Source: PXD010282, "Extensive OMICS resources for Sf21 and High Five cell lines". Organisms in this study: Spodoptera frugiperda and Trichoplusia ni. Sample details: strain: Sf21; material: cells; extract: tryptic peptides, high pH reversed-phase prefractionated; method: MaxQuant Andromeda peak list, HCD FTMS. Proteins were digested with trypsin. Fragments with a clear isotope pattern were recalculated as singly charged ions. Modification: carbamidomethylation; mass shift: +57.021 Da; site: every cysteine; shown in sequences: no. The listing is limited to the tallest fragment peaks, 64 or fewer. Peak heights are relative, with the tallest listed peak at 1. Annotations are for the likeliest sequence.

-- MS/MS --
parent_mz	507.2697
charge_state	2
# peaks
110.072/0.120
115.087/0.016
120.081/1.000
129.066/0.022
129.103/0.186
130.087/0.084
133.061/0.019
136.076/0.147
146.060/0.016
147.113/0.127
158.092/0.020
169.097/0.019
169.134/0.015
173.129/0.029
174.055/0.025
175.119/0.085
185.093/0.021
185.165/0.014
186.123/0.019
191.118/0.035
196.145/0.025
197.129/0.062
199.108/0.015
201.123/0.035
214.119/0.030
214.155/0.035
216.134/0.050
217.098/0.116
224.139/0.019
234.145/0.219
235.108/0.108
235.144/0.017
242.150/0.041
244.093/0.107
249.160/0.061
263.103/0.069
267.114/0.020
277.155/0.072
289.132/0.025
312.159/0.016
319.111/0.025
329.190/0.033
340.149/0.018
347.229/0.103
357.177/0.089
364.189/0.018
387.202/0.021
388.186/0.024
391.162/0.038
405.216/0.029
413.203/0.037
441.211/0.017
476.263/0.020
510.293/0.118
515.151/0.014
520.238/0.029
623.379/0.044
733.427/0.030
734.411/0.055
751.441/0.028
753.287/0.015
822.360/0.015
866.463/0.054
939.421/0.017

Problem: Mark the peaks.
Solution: {"y1": 147.113, "y2": 234.145, "y3": 347.229, "y4": 510.293, "y5": 623.379, "y6": 751.441, "y7": 866.463, "b2": 263.103, "b3": 391.162, "y1-H2O": 129.103, "y1-NH3": 130.087, "y2-H2O": 216.134, "y6-H2O": 733.427, "y6-NH3": 734.411, "a2": 235.108, "internal-LS-CO": 173.129, "internal-LS": 201.123, "internal-QI-CO": 214.155, "internal-QI": 242.150, "internal-DQ": 244.093, "internal-IY-CO": 249.160, "internal-IY": 277.155, "internal-DQI": 357.177, "internal-YLS": 364.189, "internal-QIY": 405.216, "internal-DQIY": 520.238, "F immonium": 120.081, "Y immonium": 136.076}

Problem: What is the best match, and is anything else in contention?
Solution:
#1 FDQIYLSK [very high]

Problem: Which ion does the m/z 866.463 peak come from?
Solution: The peak at m/z 866.463 is assigned to y7, which represents the last 7 residues (DQIYLSK), charge 1+.